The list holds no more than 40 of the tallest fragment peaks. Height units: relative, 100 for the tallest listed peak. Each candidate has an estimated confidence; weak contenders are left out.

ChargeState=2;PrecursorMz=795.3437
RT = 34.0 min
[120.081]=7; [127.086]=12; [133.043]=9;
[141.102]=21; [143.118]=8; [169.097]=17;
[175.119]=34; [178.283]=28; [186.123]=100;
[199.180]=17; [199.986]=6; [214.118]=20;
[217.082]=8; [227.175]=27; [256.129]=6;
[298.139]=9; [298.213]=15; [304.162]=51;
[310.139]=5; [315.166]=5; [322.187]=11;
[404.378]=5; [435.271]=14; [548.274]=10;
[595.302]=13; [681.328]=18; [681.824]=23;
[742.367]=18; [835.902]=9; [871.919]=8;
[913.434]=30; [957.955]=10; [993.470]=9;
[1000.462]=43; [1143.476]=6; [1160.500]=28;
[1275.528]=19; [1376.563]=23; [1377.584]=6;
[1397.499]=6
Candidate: NVTDC(+57.02)SGNFC(+57.02)LFR 99%
Mods: carbamidomethylation on C5 and carbamidomethylation on C10
Molecular formula: C66H100N20O22S2
Calculated mass: 1588.6762 Da
Mass error: -2.1 ppm
Residues the ladder does not order: N1-V2, G7-N8
Ions assigned:
- 175.119: y1
- 322.187: y2
- 435.271: y3
- 595.302: y4
- 742.367: y5
- 913.434: y7
- 1000.462: y8
- 1160.500: y9
- 1275.528: y10
- 1376.563: y11
- 214.118: b2
- 315.166: b3
- 1143.476: y9-NH3
- 298.139: b3-NH3
- 186.123: a2
- 217.082: internal TD
- 120.081: Imm-F
- 133.043: Imm-C(cam)

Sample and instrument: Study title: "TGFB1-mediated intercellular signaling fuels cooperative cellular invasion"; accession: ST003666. Sample species: Homo sapiens. Conditioned media from leader and follower cultures; label-free LC-MS/MS proteomics on Orbitrap Fusion Lumos, searched against human UniProtKB/Swiss-Prot. The sample: material: conditioned medium; strain: follower subpopulation. Proteins were proteolysed with trypsin. Mass spectrometer: Thermo Orbitrap Fusion Lumos Tribrid. Fragmentation method: HCD.